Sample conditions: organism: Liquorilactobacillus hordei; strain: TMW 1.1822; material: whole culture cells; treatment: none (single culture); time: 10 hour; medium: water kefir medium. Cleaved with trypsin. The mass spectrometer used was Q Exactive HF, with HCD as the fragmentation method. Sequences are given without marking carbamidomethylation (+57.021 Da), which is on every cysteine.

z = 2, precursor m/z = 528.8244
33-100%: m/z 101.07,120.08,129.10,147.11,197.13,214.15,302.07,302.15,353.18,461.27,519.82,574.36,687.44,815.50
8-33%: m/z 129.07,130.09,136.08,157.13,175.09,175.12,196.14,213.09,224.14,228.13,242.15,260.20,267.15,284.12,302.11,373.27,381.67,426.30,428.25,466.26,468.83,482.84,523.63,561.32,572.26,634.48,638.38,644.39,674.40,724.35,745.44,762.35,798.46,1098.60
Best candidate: QIQLLSNLK
ID confidence: 99%
Formula: C47H85N13O14
Calculated monoisotopic mass: 1055.6339 Da
Intensity explained: 53%
Measured neutral mass: 1055.634 Da
Residues whose order the peaks leave open: Q1-I2, S6-N7
Peak assignments:
m/z 353.18: b3-NH3
m/z 574.36: y5
m/z 461.27: y4
m/z 214.15: a2
m/z 687.44: y6
m/z 519.82: parent-H2O 2+
m/z 101.07: a1
m/z 147.11: y1
m/z 815.50: y7
m/z 129.10: y1-H2O
m/z 260.20: y2
m/z 798.46: y7-NH3
m/z 242.15: b2
m/z 224.14: b2-H2O
m/z 130.09: y1-NH3
m/z 466.26: b4-NH3
m/z 428.25: internal-LLSN
m/z 228.13: internal-NL